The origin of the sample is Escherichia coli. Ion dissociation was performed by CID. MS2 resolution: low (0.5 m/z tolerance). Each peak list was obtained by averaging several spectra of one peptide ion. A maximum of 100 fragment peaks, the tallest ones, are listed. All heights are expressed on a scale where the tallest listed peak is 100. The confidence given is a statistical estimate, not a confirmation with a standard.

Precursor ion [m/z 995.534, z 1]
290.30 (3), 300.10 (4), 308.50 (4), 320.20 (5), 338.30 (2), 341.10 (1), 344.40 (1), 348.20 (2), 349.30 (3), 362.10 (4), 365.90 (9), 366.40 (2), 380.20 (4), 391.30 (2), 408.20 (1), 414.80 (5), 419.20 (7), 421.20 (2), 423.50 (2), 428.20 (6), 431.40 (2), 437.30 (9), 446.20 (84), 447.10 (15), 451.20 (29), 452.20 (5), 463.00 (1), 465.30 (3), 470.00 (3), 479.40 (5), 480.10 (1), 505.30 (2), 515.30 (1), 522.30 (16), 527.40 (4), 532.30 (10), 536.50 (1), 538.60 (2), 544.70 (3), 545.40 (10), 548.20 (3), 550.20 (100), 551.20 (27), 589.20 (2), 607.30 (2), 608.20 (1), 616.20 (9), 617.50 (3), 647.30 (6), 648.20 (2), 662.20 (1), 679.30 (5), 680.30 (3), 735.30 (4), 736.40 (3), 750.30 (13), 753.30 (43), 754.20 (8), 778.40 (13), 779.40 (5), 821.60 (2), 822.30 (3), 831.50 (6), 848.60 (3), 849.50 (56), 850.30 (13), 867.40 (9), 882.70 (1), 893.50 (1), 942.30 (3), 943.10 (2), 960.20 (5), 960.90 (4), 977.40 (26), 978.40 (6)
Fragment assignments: 446.20 is y4; 545.40 is y5; 616.20 is y6; 753.30 is y7; 451.20 is b4; 550.20 is b5; 778.40 is b7; 849.50 is b8; 532.30 is b5-18; 522.30 is a5; 750.30 is a7; 977.40 is parent-18; 447.10 is y4 isotope; 452.20 is b4 isotope; 551.20 is b5 isotope; 754.20 is y7 isotope; 779.40 is b7 isotope
Best match: LEHAVPMAK, 99%
Modifications: none
Chemical formula: C44H74N12O12S
Calculated monoisotopic mass: 994.5270 Da
Cleavages seen: 6 of 8
Organism: Escherichia coli
Order not fixed by the main ion series: L1-E2, P6-M7